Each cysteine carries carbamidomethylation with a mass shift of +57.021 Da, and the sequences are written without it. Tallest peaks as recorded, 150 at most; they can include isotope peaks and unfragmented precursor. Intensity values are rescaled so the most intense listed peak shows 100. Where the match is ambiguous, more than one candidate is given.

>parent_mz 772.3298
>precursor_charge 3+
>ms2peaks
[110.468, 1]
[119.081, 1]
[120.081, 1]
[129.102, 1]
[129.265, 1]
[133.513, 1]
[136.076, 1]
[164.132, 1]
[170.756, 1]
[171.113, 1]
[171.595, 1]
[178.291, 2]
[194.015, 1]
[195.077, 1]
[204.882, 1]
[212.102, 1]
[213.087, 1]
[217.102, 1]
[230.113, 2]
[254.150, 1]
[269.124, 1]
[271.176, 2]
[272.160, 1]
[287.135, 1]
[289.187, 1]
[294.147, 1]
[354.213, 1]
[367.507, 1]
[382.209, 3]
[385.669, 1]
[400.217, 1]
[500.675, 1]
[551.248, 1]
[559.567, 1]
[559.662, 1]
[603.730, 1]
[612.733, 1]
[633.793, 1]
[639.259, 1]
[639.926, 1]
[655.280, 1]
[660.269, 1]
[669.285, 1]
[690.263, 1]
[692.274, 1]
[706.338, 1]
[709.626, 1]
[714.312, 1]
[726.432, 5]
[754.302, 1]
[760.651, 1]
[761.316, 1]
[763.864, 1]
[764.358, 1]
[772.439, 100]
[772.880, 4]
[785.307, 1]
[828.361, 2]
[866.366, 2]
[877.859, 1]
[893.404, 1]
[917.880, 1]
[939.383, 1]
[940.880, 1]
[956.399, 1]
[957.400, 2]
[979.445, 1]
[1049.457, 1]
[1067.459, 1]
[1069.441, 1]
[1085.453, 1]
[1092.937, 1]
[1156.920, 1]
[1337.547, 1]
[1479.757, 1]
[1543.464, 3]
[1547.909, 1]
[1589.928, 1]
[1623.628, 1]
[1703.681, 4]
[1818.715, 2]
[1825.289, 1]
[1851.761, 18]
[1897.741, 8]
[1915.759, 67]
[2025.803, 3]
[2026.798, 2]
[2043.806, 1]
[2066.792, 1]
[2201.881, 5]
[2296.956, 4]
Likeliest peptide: LGTQPDSASSTYQENYEQM(ox)K and a sodium ion in place of a proton (+21.982 Da), position not fixed by the fragments (0.40)
Precursor neutral mass: 2313.968 Da
Peak assignments: 129.102 [y(1)-H2O]; 136.076 [Y immonium]; 171.113 [b(2)]; 212.102 [TQ-H2O internal]; 230.113 [TQ internal]; 254.150 [b(3)-H2O]; 269.124 [GTQ-H2O internal]; 272.160 [b(3)]; 287.135 [GTQ internal]; 294.147 [y(2)]; 382.209 [b(4)-H2O]; 400.217 [b(4)]; 551.248 [y(4)]; 714.312 [y(5)]; 764.358 [y(6)-CH4SO]; 828.361 [y(6)]; 893.404 [y(7)-CH4SO]; 939.383 [y(7)-H2O]; 957.400 [y(7)]; 1049.457 [b(11)-H2O]; 1067.459 [b(11)]; 1085.453 [y(8)]; 1092.937 [y(19)-NH3++]; 1818.715 [y(15)]; 1851.761 [y(16)-CH4SO]; 1897.741 [y(16)-H2O]; 1915.759 [y(16)]; 2025.803 [y(17)-H2O]; 2026.798 [y(17)-H2O M+1]; 2043.806 [y(17)]; 2201.881 [y(19)]

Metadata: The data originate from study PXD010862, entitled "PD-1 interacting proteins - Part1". Sample organism: Mus musculus. Recorded for this sample: material: CD4+ effector T cells; extract: Strep-Tactin affinity purification of PD-1 complexes. The digestion used trypsin. MS used: Orbitrap Fusion Lumos. These are deconvoluted peaks, so an ion of higher charge, the precursor included, can appear at its 1+ m/z.